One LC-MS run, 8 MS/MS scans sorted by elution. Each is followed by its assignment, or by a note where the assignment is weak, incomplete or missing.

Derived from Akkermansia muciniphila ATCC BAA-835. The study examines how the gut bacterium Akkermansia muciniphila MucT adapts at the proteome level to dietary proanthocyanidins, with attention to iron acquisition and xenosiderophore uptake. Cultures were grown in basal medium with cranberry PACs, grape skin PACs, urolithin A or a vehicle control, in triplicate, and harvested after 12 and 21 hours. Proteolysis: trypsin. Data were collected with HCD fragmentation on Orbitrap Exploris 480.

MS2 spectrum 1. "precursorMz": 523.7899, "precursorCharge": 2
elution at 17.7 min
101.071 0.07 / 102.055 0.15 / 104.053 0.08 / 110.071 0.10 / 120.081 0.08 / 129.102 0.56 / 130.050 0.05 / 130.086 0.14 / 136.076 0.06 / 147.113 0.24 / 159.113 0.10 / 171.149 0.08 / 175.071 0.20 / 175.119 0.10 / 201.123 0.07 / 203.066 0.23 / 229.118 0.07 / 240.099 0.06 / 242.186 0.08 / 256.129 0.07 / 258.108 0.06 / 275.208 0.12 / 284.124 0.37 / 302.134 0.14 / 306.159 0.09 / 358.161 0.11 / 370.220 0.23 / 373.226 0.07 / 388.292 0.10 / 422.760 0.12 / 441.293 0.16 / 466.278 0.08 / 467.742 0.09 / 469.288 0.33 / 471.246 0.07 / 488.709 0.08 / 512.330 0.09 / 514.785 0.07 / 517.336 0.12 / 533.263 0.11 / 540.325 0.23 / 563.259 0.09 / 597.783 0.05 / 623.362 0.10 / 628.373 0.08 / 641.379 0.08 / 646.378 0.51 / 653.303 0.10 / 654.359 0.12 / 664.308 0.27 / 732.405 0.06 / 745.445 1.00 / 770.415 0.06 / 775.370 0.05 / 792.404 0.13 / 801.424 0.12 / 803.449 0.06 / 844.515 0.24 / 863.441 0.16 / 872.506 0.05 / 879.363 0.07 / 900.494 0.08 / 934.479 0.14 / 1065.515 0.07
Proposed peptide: DSVVEELKK (high, 99%)
Species: Akkermansia muciniphila | Specificity: one end was not made by the enzyme | Order not fixed by the main ion series: none
Fragment assignments:
mz,ion
102.06,E immonium
129.10,y(1)-H2O+
130.09,y(1)-NH3+
147.11,y(1)+
175.07,a(2)+
201.12,int. VE-CO
203.07,b(2)+
229.12,int. VE
242.19,int. LK
275.21,y(2)+
284.12,b(3)-H2O+
302.13,b(3)+
358.16,int. VEE
373.23,y(6)++
388.29,y(3)+
422.76,y(7)++
466.28,y(8)++
471.25,int. VEEL
514.79,prec-H2O++
517.34,y(4)+
628.37,y(5)-H2O+
646.38,y(5)+
745.45,y(6)+
844.52,y(7)+

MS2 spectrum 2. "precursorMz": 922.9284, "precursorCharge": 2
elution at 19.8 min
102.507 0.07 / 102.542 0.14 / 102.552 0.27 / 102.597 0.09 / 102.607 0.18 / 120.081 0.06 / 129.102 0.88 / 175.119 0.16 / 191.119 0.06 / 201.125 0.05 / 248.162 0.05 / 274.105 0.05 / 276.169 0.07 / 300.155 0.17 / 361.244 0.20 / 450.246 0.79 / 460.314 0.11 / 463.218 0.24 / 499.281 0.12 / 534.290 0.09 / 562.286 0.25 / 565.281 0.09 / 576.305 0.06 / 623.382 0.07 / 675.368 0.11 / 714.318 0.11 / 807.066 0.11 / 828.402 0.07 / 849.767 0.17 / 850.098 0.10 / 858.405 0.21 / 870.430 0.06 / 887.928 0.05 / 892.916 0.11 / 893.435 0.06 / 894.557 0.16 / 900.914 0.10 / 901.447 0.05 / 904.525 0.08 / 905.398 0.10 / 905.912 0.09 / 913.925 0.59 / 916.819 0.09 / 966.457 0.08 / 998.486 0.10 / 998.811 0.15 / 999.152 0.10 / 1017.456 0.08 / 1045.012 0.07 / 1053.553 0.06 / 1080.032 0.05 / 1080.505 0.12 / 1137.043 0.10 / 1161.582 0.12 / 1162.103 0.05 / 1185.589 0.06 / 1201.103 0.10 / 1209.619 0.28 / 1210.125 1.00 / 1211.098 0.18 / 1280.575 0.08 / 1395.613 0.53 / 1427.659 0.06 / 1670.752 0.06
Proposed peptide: unidentified

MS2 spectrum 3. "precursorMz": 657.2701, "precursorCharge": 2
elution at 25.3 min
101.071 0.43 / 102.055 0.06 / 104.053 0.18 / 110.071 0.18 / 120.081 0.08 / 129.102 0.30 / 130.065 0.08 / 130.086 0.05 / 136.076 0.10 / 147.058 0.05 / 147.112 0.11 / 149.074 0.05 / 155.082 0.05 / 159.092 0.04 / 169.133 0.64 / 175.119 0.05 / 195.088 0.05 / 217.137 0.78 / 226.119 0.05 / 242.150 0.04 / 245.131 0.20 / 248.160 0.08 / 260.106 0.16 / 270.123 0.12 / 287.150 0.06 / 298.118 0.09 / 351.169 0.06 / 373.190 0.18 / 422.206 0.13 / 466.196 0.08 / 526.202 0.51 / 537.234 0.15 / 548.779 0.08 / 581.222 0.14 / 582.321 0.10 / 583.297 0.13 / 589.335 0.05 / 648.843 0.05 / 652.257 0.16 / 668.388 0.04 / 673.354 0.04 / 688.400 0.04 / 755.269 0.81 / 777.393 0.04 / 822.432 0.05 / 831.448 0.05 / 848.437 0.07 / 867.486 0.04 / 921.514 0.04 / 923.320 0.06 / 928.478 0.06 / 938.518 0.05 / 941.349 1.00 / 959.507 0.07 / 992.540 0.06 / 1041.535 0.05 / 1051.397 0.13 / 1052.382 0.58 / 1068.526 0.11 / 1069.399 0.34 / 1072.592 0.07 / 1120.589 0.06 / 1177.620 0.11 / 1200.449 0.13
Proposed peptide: LMQWCDDC[Propionamide]TK (medium, 75%)
Fragment assignments:
mz,ion
101.07,Q immonium
104.05,M immonium
129.10,y(1)-H2O+
130.09,y(1)-NH3+
147.11,y(1)+
159.09,W immonium
217.14,a(2)+
245.13,b(2)+
248.16,y(2)+
260.11,int. MQ
373.19,b(3)+
422.21,y(3)+
526.20,y(8)-H2O++
537.23,y(4)+
652.26,y(5)+
755.27,y(6)+
941.35,y(7)+
1051.40,y(8)-H2O+
1052.38,y(8)-NH3+
1069.40,y(8)+
1200.45,y(9)+

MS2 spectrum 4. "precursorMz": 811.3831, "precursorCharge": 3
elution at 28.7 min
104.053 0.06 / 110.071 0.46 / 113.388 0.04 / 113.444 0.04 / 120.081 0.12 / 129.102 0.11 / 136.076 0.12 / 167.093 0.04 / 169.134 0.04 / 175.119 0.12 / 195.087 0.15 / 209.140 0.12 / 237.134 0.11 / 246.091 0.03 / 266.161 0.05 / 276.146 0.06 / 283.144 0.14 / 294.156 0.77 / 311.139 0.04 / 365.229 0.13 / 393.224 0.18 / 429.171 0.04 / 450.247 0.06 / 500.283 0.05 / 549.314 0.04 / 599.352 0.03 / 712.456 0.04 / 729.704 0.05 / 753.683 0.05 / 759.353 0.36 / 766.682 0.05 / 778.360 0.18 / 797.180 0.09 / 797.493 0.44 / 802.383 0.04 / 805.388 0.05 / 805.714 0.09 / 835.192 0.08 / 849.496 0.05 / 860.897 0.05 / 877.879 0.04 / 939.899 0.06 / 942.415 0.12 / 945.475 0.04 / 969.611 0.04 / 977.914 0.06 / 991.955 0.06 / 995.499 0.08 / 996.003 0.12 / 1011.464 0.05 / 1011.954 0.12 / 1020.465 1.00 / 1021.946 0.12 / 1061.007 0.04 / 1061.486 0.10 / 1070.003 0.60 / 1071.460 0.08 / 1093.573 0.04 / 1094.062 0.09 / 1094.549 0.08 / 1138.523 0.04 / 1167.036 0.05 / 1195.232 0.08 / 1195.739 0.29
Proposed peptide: VGHVGVYCD[Dehydrated]GPMLM[Oxidation]NENKLVCR (very low, 20%); or VGHVGVYCDGPM[Oxidation]LMNE[Dehydrated]NKLVCR (very low, 10%); or VGHVGVYCD[Dehydrated]GPM[Oxidation]LMNENKLVCR (very low, 5%)
Fragment assignments, assuming the first:
mz,ion
104.05,M immonium
110.07,H immonium
129.10,a(2)+
136.08,Y immonium
167.09,int. GH-CO
175.12,y(1)+
195.09,int. GH
237.13,y(4)-NH3++
266.16,a(3)+
276.15,b(3)-H2O+
294.16,b(3)+
365.23,a(4)+
393.22,b(4)+
450.25,b(5)+
549.31,b(6)+
759.35,y(20)+++
778.36,y(21)+++
805.39,prec-H2O+++
805.71,prec-NH3+++
860.90,y(15)++
942.42,y(16)++
991.96,y(17)++
1011.46,y(18)-H2O++
1011.95,y(18)-NH3++
1020.47,y(18)++
1061.01,y(19)-H2O++
1061.49,y(19)-NH3++
1070.00,y(19)++
1138.52,y(20)++
1167.04,y(21)++

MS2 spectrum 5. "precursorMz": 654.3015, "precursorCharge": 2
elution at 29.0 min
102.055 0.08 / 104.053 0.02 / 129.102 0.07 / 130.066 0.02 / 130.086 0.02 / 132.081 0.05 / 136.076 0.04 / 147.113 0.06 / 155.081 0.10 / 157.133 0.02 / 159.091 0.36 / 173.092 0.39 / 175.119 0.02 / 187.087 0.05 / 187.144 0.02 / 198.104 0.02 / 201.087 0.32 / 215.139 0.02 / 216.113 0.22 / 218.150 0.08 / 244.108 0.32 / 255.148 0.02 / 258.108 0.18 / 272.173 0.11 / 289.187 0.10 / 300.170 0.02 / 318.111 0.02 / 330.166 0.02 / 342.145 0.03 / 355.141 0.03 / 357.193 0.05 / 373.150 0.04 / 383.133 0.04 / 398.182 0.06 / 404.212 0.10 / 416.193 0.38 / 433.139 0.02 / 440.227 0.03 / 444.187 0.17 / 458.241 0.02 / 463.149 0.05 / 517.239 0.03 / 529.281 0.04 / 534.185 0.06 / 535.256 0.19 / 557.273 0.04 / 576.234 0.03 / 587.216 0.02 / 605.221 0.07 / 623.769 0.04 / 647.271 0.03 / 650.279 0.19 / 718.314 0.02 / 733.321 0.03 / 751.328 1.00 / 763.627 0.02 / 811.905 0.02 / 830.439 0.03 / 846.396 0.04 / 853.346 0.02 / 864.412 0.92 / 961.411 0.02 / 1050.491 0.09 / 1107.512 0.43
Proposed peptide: AEGWITDMDAAK (high, 99%)
Species: Akkermansia muciniphila | Specificity: one end was not made by the enzyme | Order not fixed by the main ion series: A1-E2
Fragment assignments:
mz,ion
102.06,E immonium
104.05,M immonium
129.10,y(1)-H2O+
130.09,y(1)-NH3+
147.11,y(1)+
159.09,W immonium
173.09,a(2)+
187.14,int. IT-CO
201.09,b(2)+
215.14,int. IT
216.11,int. GW-CO
218.15,y(2)+
244.11,int. GW
258.11,b(3)+
272.17,int. WI-CO
289.19,y(3)+
300.17,int. WI
318.11,int. MDA
330.17,int. ITD
355.14,int. EGW-H2O
357.19,int. GWI
373.15,int. EGW
404.21,y(4)+
416.19,a(4)+
433.14,int. DMDA
444.19,b(4)+
458.24,int. GWIT
463.15,int. TDMD
517.24,y(5)-H2O+
535.26,y(5)+
557.27,b(5)+
650.28,y(6)+
733.32,y(7)-H2O+
751.33,y(7)+
846.40,y(8)-H2O+
864.41,y(8)+
1050.49,y(9)+
1107.51,y(10)+

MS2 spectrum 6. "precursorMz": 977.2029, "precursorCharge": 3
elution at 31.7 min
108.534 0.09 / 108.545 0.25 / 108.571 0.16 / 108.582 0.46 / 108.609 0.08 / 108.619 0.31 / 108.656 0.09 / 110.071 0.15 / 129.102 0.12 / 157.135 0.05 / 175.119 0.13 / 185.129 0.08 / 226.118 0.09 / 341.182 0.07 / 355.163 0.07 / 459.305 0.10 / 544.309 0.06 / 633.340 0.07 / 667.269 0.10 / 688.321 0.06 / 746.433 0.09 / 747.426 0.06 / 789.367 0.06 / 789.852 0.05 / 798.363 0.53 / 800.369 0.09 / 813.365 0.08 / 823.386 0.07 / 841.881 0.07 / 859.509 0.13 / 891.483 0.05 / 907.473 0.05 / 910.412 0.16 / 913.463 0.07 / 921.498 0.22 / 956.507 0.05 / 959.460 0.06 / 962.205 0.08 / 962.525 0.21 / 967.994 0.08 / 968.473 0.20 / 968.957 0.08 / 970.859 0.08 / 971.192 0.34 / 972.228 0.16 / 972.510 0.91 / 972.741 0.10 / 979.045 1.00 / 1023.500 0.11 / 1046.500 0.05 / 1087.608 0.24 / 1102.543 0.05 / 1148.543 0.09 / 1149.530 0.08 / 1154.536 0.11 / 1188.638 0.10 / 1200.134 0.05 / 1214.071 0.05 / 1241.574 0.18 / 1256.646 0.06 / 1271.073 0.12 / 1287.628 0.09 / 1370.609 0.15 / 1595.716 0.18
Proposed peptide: LGTQLSTRDPIRFLNEPVGSTSTLVAR via the M+1 peak (very low, 30%); or LGTQISTRDPIRFLNEPVGSTSTLVAR via the M+1 peak (very low, 30%)
Fragment assignments, assuming the first:
mz,ion
175.12,y(1)+
341.18,int. PVGS
544.31,y(11)++
891.48,y(9)+
921.50,b(16)++
970.86,prec-H2O+++
971.19,prec-NH3+++
972.51,b(9)+
979.05,y(18)++
1087.61,y(11)+
1200.13,y(22)-NH3++

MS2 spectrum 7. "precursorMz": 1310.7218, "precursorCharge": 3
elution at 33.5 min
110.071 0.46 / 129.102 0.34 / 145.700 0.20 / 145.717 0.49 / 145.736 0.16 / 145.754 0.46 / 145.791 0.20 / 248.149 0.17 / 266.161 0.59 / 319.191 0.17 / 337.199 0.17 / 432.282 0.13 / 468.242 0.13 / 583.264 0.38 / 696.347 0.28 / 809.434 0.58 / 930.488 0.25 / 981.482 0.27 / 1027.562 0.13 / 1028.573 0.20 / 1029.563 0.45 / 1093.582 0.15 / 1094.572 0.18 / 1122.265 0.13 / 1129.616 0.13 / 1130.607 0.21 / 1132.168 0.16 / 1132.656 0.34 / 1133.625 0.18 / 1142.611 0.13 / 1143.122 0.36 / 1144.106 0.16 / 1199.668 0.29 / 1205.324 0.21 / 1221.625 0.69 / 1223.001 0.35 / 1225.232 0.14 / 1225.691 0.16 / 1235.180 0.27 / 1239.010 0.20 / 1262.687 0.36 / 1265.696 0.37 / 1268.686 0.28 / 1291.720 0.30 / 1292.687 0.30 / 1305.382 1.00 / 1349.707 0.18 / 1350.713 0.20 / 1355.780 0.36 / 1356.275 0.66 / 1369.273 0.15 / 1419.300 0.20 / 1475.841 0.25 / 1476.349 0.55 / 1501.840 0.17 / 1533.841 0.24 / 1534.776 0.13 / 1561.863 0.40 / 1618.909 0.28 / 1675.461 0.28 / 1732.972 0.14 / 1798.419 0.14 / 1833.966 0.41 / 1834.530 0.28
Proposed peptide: HKAMDLIGDLTLC[Propionamide]GKPILGHVIAIKPGHGPNTELTAK (very low, 35%)
Fragment assignments:
mz,ion
110.07,H immonium
129.10,y(1)-H2O+
248.15,b(2)-H2O+
266.16,b(2)+
319.19,y(3)+
337.20,b(3)+
432.28,y(4)+
468.24,b(4)+
583.26,b(5)+
696.35,b(6)+
809.43,b(7)+
930.49,y(9)+
981.48,b(9)+
1094.57,b(10)+
1132.17,y(22)++
1133.63,b(21)-H2O++
1142.61,b(21)++
1221.63,y(12)+
1225.69,b(23)-H2O++
1349.71,y(13)+
1350.71,y(13)+ 13C
1533.84,y(15)+

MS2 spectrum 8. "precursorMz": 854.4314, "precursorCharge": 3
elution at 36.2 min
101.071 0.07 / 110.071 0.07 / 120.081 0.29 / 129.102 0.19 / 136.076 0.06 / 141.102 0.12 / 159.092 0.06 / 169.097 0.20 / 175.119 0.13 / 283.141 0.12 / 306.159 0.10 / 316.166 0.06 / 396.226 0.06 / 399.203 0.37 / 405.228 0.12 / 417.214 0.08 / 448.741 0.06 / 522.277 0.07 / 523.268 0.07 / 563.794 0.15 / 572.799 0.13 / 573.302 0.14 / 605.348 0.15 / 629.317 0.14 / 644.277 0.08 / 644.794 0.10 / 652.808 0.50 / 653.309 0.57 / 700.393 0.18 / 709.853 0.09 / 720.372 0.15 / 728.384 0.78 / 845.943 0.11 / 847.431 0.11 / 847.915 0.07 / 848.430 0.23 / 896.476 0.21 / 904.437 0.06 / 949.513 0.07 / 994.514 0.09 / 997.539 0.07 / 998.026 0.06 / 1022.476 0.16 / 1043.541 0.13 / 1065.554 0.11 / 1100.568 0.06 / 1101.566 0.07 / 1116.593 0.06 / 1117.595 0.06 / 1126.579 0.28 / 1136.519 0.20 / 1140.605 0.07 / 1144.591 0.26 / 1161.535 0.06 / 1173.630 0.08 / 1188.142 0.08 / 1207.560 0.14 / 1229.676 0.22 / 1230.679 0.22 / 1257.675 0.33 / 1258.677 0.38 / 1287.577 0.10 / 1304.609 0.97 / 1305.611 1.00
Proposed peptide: TRGWQVPAFTLPANC[Propionamide]QDTVVMR (medium, 75%)
Fragment assignments:
mz,ion
101.07,Q immonium
120.08,F immonium
141.10,int. PA-CO
159.09,W immonium
169.10,int. PA
175.12,y(1)+
283.14,int. PAN
306.16,y(2)+
316.17,int. PAF
396.23,int. QVPA
405.23,y(3)+
417.21,int. PAFT
448.74,b(8)++
522.28,b(9)++
563.79,b(10)-H2O++
572.80,b(10)++
573.30,b(10)++ 13C
605.35,y(5)+
629.32,b(5)+
652.81,y(11)++
653.31,y(11)++ 13C
700.39,a(6)+
720.37,y(6)+
728.38,b(6)+
848.43,y(7)+
896.48,b(8)+
1022.48,y(8)+
1043.54,b(9)+
1116.59,a(10)+
1117.60,a(10)+ 13C
1126.58,b(10)-H2O+
1136.52,y(9)+
1144.59,b(10)+
1207.56,y(10)+
1229.68,a(11)+
1230.68,a(11)+ 13C
1257.68,b(11)+
1258.68,b(11)+ 13C
1287.58,y(11)-NH3+
1304.61,y(11)+
1305.61,y(11)+ 13C